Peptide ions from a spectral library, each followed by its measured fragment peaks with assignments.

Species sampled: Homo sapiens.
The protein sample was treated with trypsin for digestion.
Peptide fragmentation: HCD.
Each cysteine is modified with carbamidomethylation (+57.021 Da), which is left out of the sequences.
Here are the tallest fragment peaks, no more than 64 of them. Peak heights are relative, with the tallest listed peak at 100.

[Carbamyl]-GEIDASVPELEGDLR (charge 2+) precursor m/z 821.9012
101.035 = 13% "b1"
101.071 = 10%
102.055 = 22% "Imm-E"
110.071 = 18%
120.081 = 24%
129.066 = 16%
129.102 = 23%
136.076 = 14%
147.113 = 20%
159.092 = 41%
175.119 = 41% "y1"
185.165 = 6%
186.124 = 10%
187.071 = 20% "internal DA"
197.129 = 7% "internal VP"
214.119 = 8%
215.139 = 10%
216.098 = 8%
219.076 = 7%
229.118 = 15% "internal ID"
230.077 = 42% "b2"
232.447 = 6%
242.153 = 6%
243.109 = 33%
257.164 = 7%
262.119 = 9%
273.974 = 6%
288.203 = 69% "y2"
294.182 = 8%
297.156 = 14%
300.156 = 11% "internal IDA"
314.183 = 20%
315.167 = 22% "a3"
332.194 = 10%
340.151 = 9%
342.178 = 19%
343.161 = 39% "b3"
368.192 = 6%
369.175 = 9%
388.162 = 9%
403.231 = 17% "y3"
410.239 = 8%
416.156 = 11%
429.089 = 15%
440.257 = 6%
458.188 = 26% "b4"
460.250 = 7% "y4"
532.274 = 9%
654.688 = 7%
661.313 = 13%
702.377 = 13% "y6"
774.402 = 7%
779.401 = 7%
804.394 = 7%
849.415 = 7%
928.475 = 100% "y8"
960.468 = 11%
1027.544 = 12% "y9"
1114.573 = 20% "y10"
1185.608 = 8% "y11"
1187.609 = 7%
1188.627 = 6%
1300.630 = 8% "y12"
1302.666 = 12%
Posterior probability: 0.99

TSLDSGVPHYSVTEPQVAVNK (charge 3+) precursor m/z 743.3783
110.072 = 15% "Imm-H"
115.088 = 9%
116.071 = 22%
120.081 = 19%
129.103 = 36% "y1-H2O"
130.087 = 14% "y1-NH3"
136.076 = 11% "Imm-Y"
143.082 = 25%
145.061 = 9% "internal SG"
146.061 = 12%
147.113 = 38% "y1"
161.092 = 92% "a2"
166.062 = 10%
171.077 = 26% "b2-H2O"
173.129 = 28% "internal SL-CO"
188.103 = 16%
189.087 = 100% "b2"
201.124 = 17% "internal SL"
207.125 = 11% "internal PH-CO"
216.099 = 16%
226.119 = 43% "internal PQ"
229.118 = 16% "internal LD"
233.165 = 22%
235.119 = 62% "internal PH"
236.104 = 13%
244.129 = 14% "y2-NH3"
261.156 = 63% "y2"
284.161 = 40% "b3-H2O"
316.151 = 15% "internal SLD"
317.219 = 16%
325.187 = 17% "internal PQV"
355.165 = 9% "internal EPQ"
360.224 = 18% "y3"
369.253 = 11%
373.211 = 12%
396.226 = 17% "internal PQVA"
399.185 = 16% "b4-H2O"
416.214 = 28%
417.205 = 12%
431.262 = 38% "y4"
432.247 = 15%
495.296 = 9% "internal PQVAV"
530.328 = 20% "y5"
545.329 = 16%
630.257 = 14%
642.318 = 9%
755.442 = 96% "y7"
814.369 = 16%
815.385 = 10%
884.485 = 15% "y8"
985.535 = 33% "y9"
1034.526 = 11%
1039.509 = 12%
1084.622 = 13%
1138.563 = 9%
1169.529 = 11%
1171.637 = 36% "y11"
1172.658 = 17%
1225.571 = 14%
1226.561 = 15%
1252.601 = 12%
1285.617 = 11%
1334.697 = 31% "y12"
1568.814 = 20% "y14"
Posterior probability: 0.99

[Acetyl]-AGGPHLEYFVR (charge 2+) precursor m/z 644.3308
110.072 = 49% "Imm-H"
114.055 = 4% "b1"
120.081 = 14% "Imm-F"
136.076 = 7% "Imm-Y"
141.066 = 4%
153.102 = 9%
158.093 = 29% "y1-NH3"
171.077 = 18% "b2"
175.119 = 52% "y1"
181.109 = 4%
186.088 = 15%
199.181 = 4%
201.106 = 7%
207.125 = 18% "internal PH-CO"
209.104 = 11%
215.139 = 6% "internal LE-CO"
228.099 = 26% "b3"
235.120 = 22% "internal PH"
243.135 = 7% "internal LE"
257.162 = 7% "y2-NH3"
274.189 = 7% "y2"
282.146 = 6%
299.173 = 16%
321.168 = 8%
325.151 = 4% "b4"
349.162 = 4% "internal GGPH"
351.686 = 6%
362.184 = 6%
392.197 = 4%
416.205 = 6%
421.256 = 12% "y3"
434.213 = 24% "a5"
444.200 = 6% "b5-H2O"
462.207 = 45% "b5"
474.271 = 10%
482.258 = 30% "y7 2+"
487.252 = 6%
530.784 = 31% "y8 2+"
539.266 = 7%
541.776 = 9%
547.301 = 9% "a6"
559.295 = 14% "y9 2+"
575.298 = 18% "b6"
584.321 = 34% "y4"
587.804 = 48% "y10 2+"
605.310 = 9%
610.307 = 7%
611.272 = 10%
629.818 = 7%
635.326 = 22% "precursor-H2O 2+"
702.361 = 29%
704.341 = 27% "b7"
713.364 = 70% "y5"
774.350 = 4%
826.448 = 100% "y6"
860.395 = 14%
867.403 = 20% "b8"
963.507 = 41% "y7"
989.440 = 15%
1014.468 = 18% "b9"
1059.594 = 8%
1060.565 = 22% "y8"
1102.539 = 8%
1174.597 = 6% "y10"
Posterior probability: 0.99

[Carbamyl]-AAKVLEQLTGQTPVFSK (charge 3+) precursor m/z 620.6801
115.087 = 9%
120.081 = 14% "Imm-F"
127.087 = 15%
129.066 = 7%
129.103 = 20% "y1-H2O"
130.086 = 8% "y1-NH3"
143.082 = 9%
144.114 = 7%
147.102 = 9%
147.113 = 14% "y1"
159.077 = 7% "internal TG"
169.134 = 11% "internal PV-CO"
173.129 = 9%
185.093 = 8%
185.165 = 52% "internal VL-CO"
197.129 = 19% "internal PV"
199.181 = 26%
213.087 = 16%
213.160 = 24% "internal VL"
215.140 = 10% "internal LT"
227.176 = 24%
234.145 = 23% "y2"
252.135 = 9%
258.109 = 8% "internal EQ"
260.197 = 7%
280.165 = 9% "y5-H2O 2+"
287.135 = 12% "internal TGQ"
297.156 = 15% "b3-NH3"
310.213 = 31%
314.182 = 44% "b3"
328.224 = 20%
371.192 = 9% "internal LEQ"
381.213 = 34% "y3"
381.286 = 9%
396.225 = 8% "b4-NH3"
409.282 = 13%
413.252 = 30% "b4"
509.311 = 11% "b5-NH3"
515.298 = 9%
526.335 = 18% "b5"
577.336 = 68% "y5"
603.373 = 9%
638.353 = 14% "b6-NH3"
655.379 = 14% "b6"
678.383 = 31% "y6"
704.419 = 23%
740.436 = 10%
766.411 = 11% "b7-NH3"
770.403 = 9%
783.436 = 20% "b7"
789.420 = 7% "y7-NH3"
806.444 = 8% "y7"
813.484 = 100%
817.506 = 19%
845.459 = 8% "y8-H2O"
846.445 = 8%
863.464 = 60% "y8"
932.531 = 30%
946.495 = 7% "y9-H2O"
964.510 = 49% "y9"
983.578 = 8%
1013.602 = 23%
1029.583 = 73%
1077.590 = 10% "y10"
Posterior probability: 0.99

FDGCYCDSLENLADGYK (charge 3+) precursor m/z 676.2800
120.081 = 100% "Imm-F"
129.103 = 14% "y1-H2O"
130.050 = 20%
130.087 = 12% "y1-NH3"
133.043 = 12% "Imm-C(cam)"
136.076 = 46% "Imm-Y"
147.077 = 43% "y2-NH3 2+"
147.113 = 24% "y1"
173.129 = 8% "internal SL-CO"
199.071 = 9%
199.181 = 17%
201.124 = 14% "internal SL"
216.098 = 8% "internal EN-CO"
217.082 = 17%
218.060 = 7% "internal GC"
219.149 = 12%
226.083 = 10% "internal EN-H2O"
227.103 = 11%
234.109 = 59%
235.109 = 15% "a2"
235.144 = 7%
244.093 = 14% "internal EN"
263.103 = 14% "b2"
276.155 = 8%
310.177 = 9% "y2"
333.087 = 8% "internal DGC"
337.151 = 7%
342.130 = 23%
363.096 = 7% "internal CDS"
367.198 = 39% "y3"
373.172 = 11%
390.199 = 28%
480.154 = 14% "b4"
482.225 = 24% "y4"
503.284 = 26%
527.295 = 44%
553.264 = 51% "y5"
579.323 = 8%
607.325 = 11%
615.222 = 8% "a5"
618.312 = 27%
643.218 = 11% "b5"
666.346 = 22% "y6"
753.396 = 9%
763.363 = 10% "y7-NH3"
780.389 = 47% "y7"
781.376 = 97%
868.418 = 84%
880.443 = 37%
890.463 = 9%
891.434 = 20%
892.419 = 16%
909.432 = 47% "y8"
918.279 = 9% "b7"
987.297 = 13% "b8-H2O"
999.457 = 52%
1003.540 = 22%
1005.311 = 9% "b8"
1005.531 = 7%
1027.510 = 16%
1116.629 = 15%
1117.631 = 21%
1118.540 = 14%
1146.529 = 35%
Posterior probability: 0.99